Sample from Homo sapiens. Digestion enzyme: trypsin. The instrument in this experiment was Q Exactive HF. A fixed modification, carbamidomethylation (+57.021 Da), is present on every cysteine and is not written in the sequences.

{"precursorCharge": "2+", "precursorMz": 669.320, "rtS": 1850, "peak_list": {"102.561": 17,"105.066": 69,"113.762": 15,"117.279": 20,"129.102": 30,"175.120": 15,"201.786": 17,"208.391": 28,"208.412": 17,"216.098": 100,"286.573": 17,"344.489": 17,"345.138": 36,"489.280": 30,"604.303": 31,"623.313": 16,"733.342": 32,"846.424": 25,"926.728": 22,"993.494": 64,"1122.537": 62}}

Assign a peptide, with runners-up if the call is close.
SQEFLEDADRK
Estimated probability: 0.99

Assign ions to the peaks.
ion	m/z
y1-H2O+	129.102
b2+	216.098
b3+	345.138
y4+	489.280
y5+	604.303
y6+	733.342
y7+	846.424
y8+	993.494
y9+	1122.537